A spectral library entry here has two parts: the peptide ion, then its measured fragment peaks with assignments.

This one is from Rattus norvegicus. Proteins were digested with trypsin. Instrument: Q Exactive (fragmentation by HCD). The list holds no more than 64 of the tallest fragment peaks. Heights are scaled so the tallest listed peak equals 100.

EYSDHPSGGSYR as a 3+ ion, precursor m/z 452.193
[147.112, 2]
[153.065, 2]
[156.076, 7]
[157.060, 1]
[157.096, 2] = internal-PS-CO
[158.963, 1]
[174.086, 2]
[175.118, 7] = y1
[183.112, 1]
[185.092, 2] = internal-PS
[202.084, 11]
[207.111, 1]
[225.097, 4] = internal-DH-CO
[235.081, 1]
[235.118, 6] = internal-HP
[236.066, 3]
[237.122, 1]
[244.164, 4]
[247.106, 51]
[247.132, 2]
[253.092, 12] = internal-DH
[265.117, 9] = a2
[275.100, 4] = b2-H2O
[312.126, 2]
[322.113, 18] = internal-SDH-H2O
[322.148, 1] = internal-HPS
[338.180, 4] = y2
[339.142, 1]
[340.123, 16] = internal-SDH
[362.173, 10] = y7++
[376.865, 1]
[398.722, 8]
[420.736, 24]
[421.694, 8] = y8-H2O++
[425.214, 2] = y3
[430.714, 13]
[432.243, 1]
[443.736, 2]
[475.194, 1]
[482.233, 4] = y4
[488.213, 2] = y9++
[522.726, 9] = y10-H2O++
[528.274, 2]
[531.731, 14] = y10++
[539.255, 14] = y5
[545.327, 4]
[596.211, 1]
[608.276, 2] = y6-H2O
[613.259, 3] = y11++
[614.220, 1] = b5-H2O
[616.365, 5]
[626.286, 20] = y6
[640.350, 2]
[693.334, 1]
[703.394, 7]
[705.325, 5] = y7-H2O
[706.312, 6] = y7-NH3
[723.338, 100] = y7
[756.391, 3]
[774.454, 3]
[790.414, 1]
[800.415, 4]
[818.481, 9]
[882.478, 6]
Confidence: 99%

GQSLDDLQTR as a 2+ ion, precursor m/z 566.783
[141.065, 10]
[147.113, 3]
[152.034, 12]
[155.117, 2]
[158.092, 5] = a2
[159.076, 2]
[169.061, 32] = b2-NH3
[173.128, 14] = internal-SL-CO
[175.119, 12] = y1
[186.087, 41] = b2
[187.107, 2]
[199.071, 2]
[201.123, 6] = internal-SL
[212.102, 3]
[221.055, 2]
[228.097, 2]
[238.082, 9]
[254.149, 2]
[255.108, 17] = b3-H2O
[256.090, 9] = b3-NH3
[259.140, 2] = y2-NH3
[266.149, 2]
[273.118, 15] = b3
[276.166, 13] = y2
[298.139, 1]
[323.170, 7]
[340.197, 2]
[341.178, 4]
[344.144, 4] = internal-LDD
[351.167, 2]
[368.192, 2] = b4-H2O
[369.187, 3]
[370.171, 2]
[387.197, 4] = y3-NH3
[404.222, 13] = y3
[431.176, 3] = internal-SLDD
[465.241, 2] = y8-H2O++
[466.194, 2]
[517.309, 40] = y4
[529.768, 2]
[540.753, 1]
[545.312, 1]
[549.270, 2]
[549.764, 2]
[556.761, 3]
[557.262, 4]
[576.330, 3]
[581.220, 2]
[614.329, 2] = y5-H2O
[615.312, 2] = y5-NH3
[632.335, 43] = y5
[638.262, 3]
[675.398, 2]
[729.348, 3]
[730.336, 4] = y6-NH3
[747.361, 75] = y6
[765.385, 1]
[801.319, 6]
[860.444, 38] = y7
[902.375, 6]
[929.464, 5] = y8-H2O
[931.453, 3]
[947.476, 100] = y8
[973.410, 4]
Confidence: 99%